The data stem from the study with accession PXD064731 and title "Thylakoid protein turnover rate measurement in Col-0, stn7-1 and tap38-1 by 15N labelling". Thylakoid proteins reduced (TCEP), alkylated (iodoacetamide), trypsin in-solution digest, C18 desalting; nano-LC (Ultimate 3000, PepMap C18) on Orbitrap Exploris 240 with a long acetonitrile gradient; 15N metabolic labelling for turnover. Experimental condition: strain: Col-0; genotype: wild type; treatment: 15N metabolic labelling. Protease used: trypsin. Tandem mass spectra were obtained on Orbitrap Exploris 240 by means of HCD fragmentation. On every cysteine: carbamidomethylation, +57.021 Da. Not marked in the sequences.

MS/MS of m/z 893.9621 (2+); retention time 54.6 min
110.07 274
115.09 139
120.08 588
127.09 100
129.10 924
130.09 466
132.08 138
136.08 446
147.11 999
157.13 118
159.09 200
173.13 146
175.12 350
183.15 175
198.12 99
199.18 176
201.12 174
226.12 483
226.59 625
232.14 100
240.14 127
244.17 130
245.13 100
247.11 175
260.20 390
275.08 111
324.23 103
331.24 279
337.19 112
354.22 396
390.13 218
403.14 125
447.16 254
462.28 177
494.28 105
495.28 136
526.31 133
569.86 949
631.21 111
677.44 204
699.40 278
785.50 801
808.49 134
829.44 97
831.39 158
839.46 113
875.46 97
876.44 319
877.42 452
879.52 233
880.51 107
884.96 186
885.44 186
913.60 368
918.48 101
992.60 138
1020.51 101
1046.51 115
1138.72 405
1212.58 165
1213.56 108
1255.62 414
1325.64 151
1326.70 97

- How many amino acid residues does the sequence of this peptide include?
  16 residues.

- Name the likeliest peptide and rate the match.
  #1 [Gln->pyro-Glu]-QYDGSDPQKPLLMAIK, probability 99%

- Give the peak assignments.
  y1 147.11; y10 2+ 569.86; y1-H2O 129.10; y7 785.50; internal PQ 226.12; y1-NH3 130.09; immonium Y 136.08; y10 1138.72; internal PQK 354.22; y2 260.20; y8 913.60; y3 331.24; y13 2+ 699.40; b4 447.16; b3 390.13; internal PQKPLL 677.44; precursor-H2O 2+ 884.96; precursor-NH3 2+ 885.44; y4 462.28; a2 247.11; b11 1212.58; b12 1325.64; internal PLLMA 526.31; b6-H2O 631.21; internal PLL 324.23; internal PQ-CO 198.12; y15-H2O 2+ 829.44

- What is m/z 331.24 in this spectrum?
  At m/z 331.24: y3, corresponding to the last 3 residues (AIK), charge 1+.

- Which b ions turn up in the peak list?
  b3, b4, b11 and b12.